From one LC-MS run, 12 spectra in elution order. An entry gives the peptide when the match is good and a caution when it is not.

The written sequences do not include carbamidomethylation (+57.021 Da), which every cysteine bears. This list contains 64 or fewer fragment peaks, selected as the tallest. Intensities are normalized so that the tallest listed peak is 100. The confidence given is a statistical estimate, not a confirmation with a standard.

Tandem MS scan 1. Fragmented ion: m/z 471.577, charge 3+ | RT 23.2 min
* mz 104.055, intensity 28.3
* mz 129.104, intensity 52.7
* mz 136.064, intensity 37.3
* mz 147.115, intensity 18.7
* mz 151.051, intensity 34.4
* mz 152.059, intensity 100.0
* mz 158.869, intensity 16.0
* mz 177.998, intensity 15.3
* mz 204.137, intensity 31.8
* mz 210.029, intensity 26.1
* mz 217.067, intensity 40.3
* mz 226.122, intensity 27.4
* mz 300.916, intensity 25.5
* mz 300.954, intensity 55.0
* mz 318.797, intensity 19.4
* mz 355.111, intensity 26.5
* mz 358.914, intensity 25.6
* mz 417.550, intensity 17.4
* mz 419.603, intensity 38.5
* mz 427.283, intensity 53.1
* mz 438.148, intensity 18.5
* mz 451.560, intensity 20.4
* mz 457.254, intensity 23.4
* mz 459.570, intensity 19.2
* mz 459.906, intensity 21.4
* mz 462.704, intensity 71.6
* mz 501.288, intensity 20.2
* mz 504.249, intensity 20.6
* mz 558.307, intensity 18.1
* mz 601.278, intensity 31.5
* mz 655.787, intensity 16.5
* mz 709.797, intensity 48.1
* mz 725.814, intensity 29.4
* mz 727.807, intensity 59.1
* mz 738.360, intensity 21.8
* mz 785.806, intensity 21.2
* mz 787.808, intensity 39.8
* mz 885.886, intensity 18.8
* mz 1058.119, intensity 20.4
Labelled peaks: none made
Peptide matches: unknown

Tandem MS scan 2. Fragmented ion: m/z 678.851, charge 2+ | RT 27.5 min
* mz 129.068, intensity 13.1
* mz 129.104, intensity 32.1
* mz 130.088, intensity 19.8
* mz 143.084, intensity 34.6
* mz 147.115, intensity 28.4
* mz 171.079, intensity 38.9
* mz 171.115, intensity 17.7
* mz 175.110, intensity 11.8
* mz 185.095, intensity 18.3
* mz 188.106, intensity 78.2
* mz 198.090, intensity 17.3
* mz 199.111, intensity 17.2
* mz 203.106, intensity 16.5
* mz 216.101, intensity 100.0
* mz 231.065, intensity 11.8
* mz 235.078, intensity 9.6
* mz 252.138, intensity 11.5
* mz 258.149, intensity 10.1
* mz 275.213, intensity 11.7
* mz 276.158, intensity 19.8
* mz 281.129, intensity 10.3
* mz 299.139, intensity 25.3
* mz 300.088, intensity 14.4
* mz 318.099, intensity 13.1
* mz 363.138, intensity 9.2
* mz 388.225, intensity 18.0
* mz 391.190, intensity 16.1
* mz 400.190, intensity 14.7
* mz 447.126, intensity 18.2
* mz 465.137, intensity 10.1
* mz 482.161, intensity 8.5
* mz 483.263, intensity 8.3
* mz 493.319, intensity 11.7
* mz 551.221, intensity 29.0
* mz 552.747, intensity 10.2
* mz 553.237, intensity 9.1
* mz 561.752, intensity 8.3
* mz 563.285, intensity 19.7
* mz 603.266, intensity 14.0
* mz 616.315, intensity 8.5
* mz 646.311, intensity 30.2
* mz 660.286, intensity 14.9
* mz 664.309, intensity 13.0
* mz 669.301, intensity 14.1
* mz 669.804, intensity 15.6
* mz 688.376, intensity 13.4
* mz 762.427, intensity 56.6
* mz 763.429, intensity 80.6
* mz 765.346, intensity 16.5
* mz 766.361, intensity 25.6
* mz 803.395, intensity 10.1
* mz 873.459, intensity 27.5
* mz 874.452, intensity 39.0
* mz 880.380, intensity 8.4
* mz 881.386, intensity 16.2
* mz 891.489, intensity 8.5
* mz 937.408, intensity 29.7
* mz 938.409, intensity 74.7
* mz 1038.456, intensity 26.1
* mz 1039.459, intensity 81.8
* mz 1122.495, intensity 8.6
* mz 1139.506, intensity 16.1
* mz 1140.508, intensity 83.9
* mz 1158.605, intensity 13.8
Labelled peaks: none made
Peptide matches: unknown

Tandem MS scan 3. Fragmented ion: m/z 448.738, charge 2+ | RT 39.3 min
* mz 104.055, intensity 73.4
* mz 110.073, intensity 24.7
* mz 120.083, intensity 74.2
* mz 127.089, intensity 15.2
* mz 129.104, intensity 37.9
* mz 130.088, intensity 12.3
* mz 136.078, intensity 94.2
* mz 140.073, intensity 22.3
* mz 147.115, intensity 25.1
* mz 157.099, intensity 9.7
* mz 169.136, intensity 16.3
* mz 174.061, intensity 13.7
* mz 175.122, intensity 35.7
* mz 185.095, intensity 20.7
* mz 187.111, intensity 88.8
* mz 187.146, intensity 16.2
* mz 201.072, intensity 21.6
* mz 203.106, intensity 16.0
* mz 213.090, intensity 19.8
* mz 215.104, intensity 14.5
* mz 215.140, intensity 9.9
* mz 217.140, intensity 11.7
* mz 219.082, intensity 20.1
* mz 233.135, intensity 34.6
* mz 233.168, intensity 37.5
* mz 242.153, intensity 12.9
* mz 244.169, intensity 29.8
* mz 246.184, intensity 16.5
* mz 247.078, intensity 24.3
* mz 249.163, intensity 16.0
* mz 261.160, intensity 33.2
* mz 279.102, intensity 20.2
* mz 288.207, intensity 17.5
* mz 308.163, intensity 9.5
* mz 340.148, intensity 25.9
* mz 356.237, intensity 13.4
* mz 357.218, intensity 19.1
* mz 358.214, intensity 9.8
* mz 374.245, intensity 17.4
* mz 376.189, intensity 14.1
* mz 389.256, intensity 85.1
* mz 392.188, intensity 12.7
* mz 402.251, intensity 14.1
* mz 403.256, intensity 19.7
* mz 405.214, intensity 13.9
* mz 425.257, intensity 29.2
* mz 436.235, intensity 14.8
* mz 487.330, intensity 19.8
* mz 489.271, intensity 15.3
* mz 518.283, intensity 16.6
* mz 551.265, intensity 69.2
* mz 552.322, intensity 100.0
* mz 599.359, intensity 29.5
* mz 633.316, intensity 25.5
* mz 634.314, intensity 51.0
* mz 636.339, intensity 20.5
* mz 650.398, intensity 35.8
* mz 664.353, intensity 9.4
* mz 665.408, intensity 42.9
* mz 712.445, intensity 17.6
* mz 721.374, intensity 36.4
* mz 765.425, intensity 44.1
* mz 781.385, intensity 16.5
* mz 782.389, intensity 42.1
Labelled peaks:
147.115 y1 +K
246.184 y2 +V
374.245 y3 +Q
487.330 y4 +I
244.169 y4 2+
650.398 y5 +Y
765.425 y6 +D
247.078 b2 +MD
129.104 y1-H2O
130.088 y1-NH3
356.237 y3-H2O
357.218 y3-NH3
219.082 a2
392.188 int. DYI
104.055 immonium M
136.078 immonium Y
Peptide matches: {"MDYIQVK": "95%"}
Modifications: none

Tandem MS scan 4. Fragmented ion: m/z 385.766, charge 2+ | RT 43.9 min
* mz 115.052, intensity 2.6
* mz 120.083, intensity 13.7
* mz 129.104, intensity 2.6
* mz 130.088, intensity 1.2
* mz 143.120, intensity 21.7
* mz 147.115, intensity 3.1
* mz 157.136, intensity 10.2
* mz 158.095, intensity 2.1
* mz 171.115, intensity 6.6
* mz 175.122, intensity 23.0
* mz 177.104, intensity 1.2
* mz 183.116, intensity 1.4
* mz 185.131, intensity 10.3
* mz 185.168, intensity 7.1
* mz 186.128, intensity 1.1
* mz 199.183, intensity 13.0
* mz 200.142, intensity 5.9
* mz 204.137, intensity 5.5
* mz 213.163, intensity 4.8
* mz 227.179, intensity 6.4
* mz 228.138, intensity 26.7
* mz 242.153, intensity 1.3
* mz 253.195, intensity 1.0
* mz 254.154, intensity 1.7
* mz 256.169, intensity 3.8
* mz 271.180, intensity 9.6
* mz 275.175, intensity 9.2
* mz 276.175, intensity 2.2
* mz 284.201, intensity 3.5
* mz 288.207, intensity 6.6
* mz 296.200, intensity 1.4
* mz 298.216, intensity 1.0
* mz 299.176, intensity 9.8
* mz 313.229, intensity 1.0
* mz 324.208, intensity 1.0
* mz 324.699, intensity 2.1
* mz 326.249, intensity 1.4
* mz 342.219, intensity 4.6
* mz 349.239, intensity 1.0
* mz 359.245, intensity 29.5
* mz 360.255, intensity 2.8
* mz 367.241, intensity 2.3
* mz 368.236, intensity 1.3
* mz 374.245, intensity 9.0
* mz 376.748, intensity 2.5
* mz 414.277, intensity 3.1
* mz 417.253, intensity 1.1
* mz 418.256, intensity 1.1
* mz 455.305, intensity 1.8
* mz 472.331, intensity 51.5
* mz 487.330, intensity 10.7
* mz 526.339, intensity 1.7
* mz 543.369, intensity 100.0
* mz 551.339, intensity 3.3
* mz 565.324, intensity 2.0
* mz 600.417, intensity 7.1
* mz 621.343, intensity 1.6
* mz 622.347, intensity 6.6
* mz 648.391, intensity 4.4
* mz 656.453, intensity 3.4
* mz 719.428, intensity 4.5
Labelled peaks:
147.115 y1 +K
204.137 y2 +G
275.175 y3 +A
374.245 y4 +V
487.330 y5 +L
600.417 y6 +I
171.115 b2 +GL
284.201 b3 +I
129.104 y1-H2O
130.088 y1-NH3
186.128 y2-H2O
143.120 a2
Peptide matches: {"GLILVAGK": "95%"}
Modifications: none

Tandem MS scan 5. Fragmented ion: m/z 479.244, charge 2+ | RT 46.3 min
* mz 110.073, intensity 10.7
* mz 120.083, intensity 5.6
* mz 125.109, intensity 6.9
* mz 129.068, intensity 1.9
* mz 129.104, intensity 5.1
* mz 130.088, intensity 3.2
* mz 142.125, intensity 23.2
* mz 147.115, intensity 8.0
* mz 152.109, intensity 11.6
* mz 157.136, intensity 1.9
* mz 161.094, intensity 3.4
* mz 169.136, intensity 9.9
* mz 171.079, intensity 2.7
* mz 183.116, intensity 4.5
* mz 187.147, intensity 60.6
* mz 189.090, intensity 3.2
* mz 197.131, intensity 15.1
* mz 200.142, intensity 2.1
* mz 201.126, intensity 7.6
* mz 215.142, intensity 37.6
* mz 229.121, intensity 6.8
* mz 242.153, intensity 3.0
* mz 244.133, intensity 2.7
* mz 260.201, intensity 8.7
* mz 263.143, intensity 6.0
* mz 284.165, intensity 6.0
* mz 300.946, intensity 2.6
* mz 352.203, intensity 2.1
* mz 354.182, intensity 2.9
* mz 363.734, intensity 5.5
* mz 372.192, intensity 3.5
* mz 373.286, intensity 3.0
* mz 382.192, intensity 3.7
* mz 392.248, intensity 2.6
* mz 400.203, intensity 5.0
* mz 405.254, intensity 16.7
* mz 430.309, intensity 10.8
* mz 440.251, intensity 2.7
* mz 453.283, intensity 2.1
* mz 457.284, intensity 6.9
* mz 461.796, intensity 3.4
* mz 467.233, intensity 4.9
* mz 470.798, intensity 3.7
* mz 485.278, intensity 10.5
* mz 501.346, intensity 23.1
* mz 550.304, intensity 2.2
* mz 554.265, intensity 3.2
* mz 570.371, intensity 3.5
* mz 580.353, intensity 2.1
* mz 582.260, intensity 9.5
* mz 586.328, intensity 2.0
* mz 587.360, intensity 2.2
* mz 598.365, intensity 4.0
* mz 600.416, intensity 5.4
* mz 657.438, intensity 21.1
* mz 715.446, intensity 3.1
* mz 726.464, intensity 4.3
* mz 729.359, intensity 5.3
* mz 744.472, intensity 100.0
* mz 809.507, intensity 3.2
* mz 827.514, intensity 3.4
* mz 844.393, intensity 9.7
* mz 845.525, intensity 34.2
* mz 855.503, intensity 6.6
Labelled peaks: none made
Peptide matches: none found

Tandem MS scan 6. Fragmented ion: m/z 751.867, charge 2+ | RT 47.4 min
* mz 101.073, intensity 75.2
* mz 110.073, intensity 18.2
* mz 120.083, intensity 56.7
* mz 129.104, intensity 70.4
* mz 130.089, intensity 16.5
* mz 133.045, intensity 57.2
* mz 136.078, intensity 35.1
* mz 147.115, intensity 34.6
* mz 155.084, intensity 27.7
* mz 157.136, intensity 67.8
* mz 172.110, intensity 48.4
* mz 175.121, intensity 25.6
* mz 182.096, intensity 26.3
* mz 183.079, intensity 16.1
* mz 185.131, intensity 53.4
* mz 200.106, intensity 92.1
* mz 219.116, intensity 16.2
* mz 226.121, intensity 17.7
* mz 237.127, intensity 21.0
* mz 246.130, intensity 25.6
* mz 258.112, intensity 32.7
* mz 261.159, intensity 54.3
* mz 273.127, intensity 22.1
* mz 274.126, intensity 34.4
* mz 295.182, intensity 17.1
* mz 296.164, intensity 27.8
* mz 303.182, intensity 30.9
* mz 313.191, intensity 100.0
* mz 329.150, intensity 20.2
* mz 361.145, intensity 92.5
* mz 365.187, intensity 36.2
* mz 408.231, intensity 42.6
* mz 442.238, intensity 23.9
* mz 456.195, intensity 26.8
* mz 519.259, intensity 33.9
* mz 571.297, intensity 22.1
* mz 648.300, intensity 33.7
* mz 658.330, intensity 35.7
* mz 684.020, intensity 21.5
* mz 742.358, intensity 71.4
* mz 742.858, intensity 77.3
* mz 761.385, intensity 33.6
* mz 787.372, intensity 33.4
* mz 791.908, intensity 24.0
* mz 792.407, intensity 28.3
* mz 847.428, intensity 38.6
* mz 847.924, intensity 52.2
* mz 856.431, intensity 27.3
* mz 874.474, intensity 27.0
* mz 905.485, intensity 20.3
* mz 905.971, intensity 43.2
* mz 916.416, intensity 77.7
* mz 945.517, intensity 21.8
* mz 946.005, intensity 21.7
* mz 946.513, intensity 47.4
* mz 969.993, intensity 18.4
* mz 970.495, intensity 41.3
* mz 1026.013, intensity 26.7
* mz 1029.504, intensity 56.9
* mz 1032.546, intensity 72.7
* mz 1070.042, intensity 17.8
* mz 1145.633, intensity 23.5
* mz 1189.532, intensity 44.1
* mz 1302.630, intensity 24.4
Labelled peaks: none made
Peptide matches: no confident match

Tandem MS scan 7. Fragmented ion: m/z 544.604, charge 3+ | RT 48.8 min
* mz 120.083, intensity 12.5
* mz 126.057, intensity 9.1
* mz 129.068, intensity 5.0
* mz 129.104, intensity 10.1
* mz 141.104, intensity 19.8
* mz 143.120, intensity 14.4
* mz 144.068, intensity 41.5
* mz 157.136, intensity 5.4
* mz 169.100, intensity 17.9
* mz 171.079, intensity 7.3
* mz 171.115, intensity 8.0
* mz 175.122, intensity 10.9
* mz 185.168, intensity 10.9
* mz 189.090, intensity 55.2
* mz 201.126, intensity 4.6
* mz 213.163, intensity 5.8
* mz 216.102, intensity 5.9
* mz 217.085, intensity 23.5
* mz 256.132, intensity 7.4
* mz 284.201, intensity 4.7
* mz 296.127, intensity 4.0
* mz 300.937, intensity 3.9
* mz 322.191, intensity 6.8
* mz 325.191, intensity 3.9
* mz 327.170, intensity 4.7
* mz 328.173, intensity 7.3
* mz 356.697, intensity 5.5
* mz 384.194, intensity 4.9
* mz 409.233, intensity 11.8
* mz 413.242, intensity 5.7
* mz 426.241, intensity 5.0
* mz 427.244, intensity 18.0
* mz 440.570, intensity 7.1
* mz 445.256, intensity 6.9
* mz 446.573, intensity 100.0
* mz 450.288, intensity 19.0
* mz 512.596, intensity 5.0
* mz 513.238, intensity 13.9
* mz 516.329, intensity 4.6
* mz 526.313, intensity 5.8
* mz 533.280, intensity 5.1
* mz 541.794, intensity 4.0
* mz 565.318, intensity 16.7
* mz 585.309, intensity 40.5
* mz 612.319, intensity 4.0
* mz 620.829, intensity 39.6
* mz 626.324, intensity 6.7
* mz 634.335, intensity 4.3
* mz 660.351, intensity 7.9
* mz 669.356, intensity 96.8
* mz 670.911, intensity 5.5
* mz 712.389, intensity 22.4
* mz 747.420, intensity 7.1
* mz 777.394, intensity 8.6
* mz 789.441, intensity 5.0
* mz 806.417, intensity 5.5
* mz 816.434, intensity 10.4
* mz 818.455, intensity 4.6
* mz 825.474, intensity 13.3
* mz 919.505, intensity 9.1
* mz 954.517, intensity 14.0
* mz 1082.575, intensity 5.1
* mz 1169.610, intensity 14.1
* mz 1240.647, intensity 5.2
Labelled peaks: none made
Peptide matches: no confident match

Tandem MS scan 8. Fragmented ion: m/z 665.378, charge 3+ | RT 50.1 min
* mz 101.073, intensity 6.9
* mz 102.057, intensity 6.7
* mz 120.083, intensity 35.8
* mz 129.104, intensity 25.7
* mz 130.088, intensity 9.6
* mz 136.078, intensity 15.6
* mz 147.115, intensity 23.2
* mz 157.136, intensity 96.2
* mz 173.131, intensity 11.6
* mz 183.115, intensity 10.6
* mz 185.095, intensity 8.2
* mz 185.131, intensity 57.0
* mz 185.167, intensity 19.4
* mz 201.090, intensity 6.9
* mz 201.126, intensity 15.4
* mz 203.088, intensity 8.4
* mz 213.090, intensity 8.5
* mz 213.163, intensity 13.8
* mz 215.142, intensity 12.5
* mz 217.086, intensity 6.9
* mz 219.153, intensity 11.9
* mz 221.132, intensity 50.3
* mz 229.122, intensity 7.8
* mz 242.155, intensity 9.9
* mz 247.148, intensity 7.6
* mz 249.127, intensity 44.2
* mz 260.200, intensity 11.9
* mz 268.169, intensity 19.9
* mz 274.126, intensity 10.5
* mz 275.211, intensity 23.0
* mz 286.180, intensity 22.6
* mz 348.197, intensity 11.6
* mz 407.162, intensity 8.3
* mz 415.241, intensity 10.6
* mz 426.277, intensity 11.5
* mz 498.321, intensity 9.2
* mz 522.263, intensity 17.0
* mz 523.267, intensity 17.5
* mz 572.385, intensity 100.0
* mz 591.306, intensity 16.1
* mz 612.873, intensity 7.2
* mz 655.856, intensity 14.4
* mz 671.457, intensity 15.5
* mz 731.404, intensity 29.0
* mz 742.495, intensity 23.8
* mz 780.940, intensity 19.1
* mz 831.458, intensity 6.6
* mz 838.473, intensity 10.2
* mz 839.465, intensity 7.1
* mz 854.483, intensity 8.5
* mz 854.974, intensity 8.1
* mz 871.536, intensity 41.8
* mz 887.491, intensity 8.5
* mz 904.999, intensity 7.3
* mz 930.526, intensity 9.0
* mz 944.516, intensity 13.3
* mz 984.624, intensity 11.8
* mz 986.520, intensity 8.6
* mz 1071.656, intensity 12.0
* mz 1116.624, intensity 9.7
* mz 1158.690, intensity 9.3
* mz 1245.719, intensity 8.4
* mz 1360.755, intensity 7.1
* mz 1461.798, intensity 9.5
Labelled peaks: none made
Peptide matches: no reliable match

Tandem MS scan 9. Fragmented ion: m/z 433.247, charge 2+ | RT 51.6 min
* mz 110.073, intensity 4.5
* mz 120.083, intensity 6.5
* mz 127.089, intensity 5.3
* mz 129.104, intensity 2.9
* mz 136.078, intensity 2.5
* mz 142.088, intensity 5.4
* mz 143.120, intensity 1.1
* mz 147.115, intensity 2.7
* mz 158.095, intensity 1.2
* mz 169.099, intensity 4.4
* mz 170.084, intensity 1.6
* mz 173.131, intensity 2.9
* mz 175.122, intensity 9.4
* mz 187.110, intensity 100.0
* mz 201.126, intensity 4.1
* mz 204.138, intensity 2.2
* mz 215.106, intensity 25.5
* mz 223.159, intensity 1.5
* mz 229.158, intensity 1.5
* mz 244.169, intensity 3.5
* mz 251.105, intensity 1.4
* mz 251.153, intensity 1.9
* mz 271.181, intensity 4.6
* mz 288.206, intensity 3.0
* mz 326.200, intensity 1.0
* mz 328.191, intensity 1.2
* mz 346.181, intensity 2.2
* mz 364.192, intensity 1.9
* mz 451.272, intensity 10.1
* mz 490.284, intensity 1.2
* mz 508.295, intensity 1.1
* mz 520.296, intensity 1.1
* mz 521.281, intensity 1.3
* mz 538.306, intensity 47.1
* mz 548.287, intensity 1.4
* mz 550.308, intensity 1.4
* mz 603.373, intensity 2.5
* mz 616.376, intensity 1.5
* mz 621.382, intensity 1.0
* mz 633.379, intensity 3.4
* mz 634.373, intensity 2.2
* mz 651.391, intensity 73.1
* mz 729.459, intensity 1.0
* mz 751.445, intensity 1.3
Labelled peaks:
175.122 y1 +R
288.206 y2 +L
451.272 y3 +Y
538.306 y4 +S
651.391 y5 +L
326.200 y5 2+
215.106 b2 +DV
328.191 b3 +L
158.095 y1-NH3
271.181 y2-NH3
520.296 y4-H2O
521.281 y4-NH3
633.379 y5-H2O
187.110 a2
173.131 int. LS-CO
201.126 int. LS
251.105 int. SY
346.181 int. LSY-H2O
364.192 int. LSY
136.078 immonium Y
Peptide matches: {"DVLSYLR": "90%"}
Modifications: none

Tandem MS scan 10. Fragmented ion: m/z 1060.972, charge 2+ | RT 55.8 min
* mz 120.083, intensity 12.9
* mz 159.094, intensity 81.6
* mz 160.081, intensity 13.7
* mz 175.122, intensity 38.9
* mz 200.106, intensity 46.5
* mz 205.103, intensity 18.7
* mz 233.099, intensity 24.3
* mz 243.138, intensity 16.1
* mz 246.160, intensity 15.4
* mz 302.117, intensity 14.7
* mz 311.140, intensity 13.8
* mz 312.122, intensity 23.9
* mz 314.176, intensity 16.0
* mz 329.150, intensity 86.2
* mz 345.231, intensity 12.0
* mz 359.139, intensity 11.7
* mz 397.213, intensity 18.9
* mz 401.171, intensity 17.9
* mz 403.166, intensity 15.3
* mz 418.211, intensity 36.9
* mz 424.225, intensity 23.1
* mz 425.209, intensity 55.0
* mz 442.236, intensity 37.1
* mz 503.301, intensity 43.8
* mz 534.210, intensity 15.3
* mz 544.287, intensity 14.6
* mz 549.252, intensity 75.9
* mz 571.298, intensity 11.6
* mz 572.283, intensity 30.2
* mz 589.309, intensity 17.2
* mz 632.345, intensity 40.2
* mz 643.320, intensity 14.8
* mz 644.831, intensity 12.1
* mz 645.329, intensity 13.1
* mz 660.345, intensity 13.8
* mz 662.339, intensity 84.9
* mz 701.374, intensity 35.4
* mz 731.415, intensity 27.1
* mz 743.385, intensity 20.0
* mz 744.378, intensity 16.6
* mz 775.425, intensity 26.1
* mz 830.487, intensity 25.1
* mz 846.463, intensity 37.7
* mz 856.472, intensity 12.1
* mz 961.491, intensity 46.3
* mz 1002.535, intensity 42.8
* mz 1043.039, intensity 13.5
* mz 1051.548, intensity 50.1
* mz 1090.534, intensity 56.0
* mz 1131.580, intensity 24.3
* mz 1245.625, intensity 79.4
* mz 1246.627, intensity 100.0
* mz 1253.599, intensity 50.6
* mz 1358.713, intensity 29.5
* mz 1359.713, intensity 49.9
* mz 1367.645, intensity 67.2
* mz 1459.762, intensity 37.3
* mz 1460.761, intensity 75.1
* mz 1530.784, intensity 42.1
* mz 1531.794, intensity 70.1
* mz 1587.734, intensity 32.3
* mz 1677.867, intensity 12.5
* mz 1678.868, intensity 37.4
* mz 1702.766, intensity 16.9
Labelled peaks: none made
Peptide matches: no confident match

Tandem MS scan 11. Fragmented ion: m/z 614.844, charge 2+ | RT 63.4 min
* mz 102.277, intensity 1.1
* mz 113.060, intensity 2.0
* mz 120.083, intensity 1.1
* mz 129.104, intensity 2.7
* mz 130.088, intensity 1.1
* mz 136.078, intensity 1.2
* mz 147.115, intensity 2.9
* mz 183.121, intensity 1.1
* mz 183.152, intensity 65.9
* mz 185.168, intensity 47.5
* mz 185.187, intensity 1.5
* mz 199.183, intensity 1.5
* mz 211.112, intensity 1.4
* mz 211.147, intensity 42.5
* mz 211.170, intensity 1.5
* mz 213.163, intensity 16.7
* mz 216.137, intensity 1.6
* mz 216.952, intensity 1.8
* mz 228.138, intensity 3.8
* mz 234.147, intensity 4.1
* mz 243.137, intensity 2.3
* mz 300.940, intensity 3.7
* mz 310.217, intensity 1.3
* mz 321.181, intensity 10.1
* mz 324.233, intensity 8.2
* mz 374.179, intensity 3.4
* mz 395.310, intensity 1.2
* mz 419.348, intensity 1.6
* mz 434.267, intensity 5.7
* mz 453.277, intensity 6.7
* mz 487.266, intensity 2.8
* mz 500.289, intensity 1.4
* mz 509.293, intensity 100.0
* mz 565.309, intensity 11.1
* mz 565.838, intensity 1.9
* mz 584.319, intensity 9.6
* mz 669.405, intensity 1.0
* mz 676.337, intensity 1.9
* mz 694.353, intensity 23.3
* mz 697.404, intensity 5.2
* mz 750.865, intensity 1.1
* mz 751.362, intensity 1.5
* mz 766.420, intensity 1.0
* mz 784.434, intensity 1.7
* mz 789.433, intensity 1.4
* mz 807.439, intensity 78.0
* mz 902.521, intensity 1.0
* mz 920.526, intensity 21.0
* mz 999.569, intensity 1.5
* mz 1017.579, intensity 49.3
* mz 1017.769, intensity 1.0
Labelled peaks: none made
Peptide matches: no confident match

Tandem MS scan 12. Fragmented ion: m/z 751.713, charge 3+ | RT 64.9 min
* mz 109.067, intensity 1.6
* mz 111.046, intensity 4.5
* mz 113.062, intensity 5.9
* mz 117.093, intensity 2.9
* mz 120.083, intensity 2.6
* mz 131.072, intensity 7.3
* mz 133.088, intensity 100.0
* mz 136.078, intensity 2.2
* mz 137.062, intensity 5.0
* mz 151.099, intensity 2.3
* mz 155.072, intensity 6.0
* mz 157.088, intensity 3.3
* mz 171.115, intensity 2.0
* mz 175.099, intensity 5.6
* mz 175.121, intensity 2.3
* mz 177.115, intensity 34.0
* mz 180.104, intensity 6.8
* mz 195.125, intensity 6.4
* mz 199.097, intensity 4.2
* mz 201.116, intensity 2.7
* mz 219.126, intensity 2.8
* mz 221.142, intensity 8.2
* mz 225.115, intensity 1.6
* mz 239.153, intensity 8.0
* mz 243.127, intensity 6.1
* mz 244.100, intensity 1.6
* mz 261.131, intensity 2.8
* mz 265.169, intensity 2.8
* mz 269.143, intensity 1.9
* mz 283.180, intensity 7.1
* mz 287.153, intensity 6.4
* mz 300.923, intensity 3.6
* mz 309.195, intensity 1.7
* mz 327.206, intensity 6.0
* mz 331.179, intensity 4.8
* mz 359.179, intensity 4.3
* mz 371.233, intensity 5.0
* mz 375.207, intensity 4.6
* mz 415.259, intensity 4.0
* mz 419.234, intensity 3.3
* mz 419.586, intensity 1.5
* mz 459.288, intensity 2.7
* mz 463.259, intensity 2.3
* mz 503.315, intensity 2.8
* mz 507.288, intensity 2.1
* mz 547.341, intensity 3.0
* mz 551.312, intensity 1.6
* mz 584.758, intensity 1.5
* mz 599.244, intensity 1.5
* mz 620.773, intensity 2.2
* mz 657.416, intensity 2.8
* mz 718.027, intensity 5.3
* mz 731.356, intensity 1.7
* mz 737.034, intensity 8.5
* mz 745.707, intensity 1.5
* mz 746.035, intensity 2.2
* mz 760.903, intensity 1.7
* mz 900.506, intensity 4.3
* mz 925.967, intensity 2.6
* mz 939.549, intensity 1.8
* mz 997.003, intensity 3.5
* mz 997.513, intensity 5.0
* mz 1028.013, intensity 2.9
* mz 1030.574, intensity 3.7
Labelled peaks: none made
Peptide matches: no confident match

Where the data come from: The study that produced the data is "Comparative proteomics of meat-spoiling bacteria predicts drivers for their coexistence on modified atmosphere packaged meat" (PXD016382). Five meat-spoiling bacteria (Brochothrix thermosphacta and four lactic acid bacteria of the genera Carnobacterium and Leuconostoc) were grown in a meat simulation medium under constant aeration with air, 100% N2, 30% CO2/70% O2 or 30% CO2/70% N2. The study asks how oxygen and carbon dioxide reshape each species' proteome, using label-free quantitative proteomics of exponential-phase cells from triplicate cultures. The sample: material: bacterial cells; medium: meat simulation medium; time: exponential growth phase. Proteins were digested with trypsin. Fragment spectra were generated by HCD and measured on Q Exactive HF-X.